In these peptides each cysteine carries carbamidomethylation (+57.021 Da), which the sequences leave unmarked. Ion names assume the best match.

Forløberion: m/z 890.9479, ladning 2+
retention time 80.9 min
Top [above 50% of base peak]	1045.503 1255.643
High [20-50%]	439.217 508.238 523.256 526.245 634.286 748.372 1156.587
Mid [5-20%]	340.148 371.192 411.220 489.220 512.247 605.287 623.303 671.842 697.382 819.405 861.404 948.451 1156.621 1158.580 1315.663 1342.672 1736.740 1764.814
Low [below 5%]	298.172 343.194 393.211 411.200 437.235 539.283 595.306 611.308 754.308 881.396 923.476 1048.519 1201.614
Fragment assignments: y6 (748.372); y7 (819.405); y8 (948.451); y9 (1045.503); y9²⁺ (523.256); y10 (1158.580); y11 (1255.643); y12 (1342.672); y12²⁺ (671.842); b3 (340.148); b4 (439.217); b5 (526.245); b6 (623.303); b5-H2O (508.238); b6-H2O (605.287); a4 (411.220); a6 (595.306); int SPL (298.172); int PLPE (437.235)
Putative peptide: [Gln->pyro-Glu]-QVEVSPLPEALSNCVR
Conf.: 99%
PTMs: cyclisation to pyroglutamate on the N-terminus
Formula: C76H125N21O26S
Bonds covered: 8 of 15
Protein: Ectonucleotide pyrophosphatase/phosphodiesterase 2 (enpp2, A0A8D0CTZ1)
Location: 623-638
Measured neutral mass: 1779.881 Da
Order not fixed by the main ion series: Q1-E3, L11-R16

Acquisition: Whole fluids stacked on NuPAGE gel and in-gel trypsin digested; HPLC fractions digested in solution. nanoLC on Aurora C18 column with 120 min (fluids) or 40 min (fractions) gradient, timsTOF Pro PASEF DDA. The peptides result from digestion with trypsin. Instrument | timsTOF Pro.